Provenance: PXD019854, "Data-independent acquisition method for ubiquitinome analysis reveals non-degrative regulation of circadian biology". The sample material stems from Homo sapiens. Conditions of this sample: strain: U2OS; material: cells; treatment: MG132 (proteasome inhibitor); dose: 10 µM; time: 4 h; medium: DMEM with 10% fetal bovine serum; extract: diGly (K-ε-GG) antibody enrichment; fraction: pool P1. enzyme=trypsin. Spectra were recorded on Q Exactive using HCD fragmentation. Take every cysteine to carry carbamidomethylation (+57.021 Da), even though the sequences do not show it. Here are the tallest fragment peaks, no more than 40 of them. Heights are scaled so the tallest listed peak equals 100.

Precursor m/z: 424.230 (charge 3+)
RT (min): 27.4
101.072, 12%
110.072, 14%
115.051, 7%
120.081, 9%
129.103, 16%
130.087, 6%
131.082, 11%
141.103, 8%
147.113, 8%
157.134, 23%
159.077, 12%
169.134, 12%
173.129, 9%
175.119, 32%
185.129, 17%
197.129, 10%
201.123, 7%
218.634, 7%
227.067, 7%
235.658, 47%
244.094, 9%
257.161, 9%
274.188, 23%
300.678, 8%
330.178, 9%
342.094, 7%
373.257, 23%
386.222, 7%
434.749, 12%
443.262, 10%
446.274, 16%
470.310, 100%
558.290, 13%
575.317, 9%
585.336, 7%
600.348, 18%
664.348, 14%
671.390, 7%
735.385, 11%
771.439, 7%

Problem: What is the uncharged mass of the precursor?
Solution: In daltons, 1269.668, from (m/z − 1.00728) × 3.

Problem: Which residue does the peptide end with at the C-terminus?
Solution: R (arginine).

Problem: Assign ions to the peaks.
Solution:
- 101.072: Q immonium
- 169.134: int(PV-CO)
- 173.129: int(SL-CO)
- 175.119: y_1+
- 197.129: int(PV)
- 201.123: int(SL)
- 235.658: y_4++
- 244.094: int(DQ)
- 257.161: y_2-NH3+
- 274.188: y_2+
- 330.178: b_2+
- 373.257: y_3+
- 443.262: b_3+
- 470.310: y_4+
- 558.290: b_4+
- 585.336: y_5+

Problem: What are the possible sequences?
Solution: K[GG]SLDQDPVVR
Confidence: very high
Other contenders: none

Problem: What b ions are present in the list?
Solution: b2, b3 and b4.

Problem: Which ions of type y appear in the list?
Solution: y1, y2, y3, y4 and y5.